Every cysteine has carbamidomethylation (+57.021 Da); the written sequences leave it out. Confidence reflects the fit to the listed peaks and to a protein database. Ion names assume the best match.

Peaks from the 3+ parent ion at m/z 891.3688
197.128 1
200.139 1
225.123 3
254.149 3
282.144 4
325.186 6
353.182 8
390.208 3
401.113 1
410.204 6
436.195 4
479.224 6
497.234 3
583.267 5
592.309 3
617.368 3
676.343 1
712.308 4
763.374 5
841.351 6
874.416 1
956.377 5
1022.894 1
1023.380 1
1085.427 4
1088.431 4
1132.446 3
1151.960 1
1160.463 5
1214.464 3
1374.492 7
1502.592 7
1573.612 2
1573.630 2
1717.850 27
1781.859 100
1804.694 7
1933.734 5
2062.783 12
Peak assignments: a2 (197.128), internal-AK (200.139), b2 (225.123), a3 (254.149), b3 (282.144), a4 (325.186), b4 (353.182), b5 (410.204), y3 (436.195), b6-H2O (479.224), b6 (497.234), y4 (583.267), b7-H2O (592.309), y5 (712.308), y6 (841.351), y7 (956.377), y16-H2O 2+ (1022.894), y16-NH3 2+ (1023.380), y8 (1085.427), y17 2+ (1088.431), y19 2+ (1160.463), y9 (1214.464), y10 (1374.492), y11 (1502.592), y12 (1573.630), y14 (1804.694), y15 (1933.734), y16 (2062.783)
ID: (pyro)-QLGAGSIEECAAKCEEDEEFTCR
P(correct): 99%
PTMs: cyclisation to pyroglutamate on the N-terminus
Calculated monoisotopic mass: 2671.0836 Da
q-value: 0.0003
Species: Homo sapiens
Precursor neutral mass: 2671.085 Da

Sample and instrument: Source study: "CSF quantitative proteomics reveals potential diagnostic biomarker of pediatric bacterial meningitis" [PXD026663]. Species sampled: Homo sapiens. Sample conditions: material: cerebrospinal fluid. The protease here was trypsin. Acquired on Q Exactive. Fragment m/z values are singly charged equivalents where a charge could be assigned, and as recorded otherwise.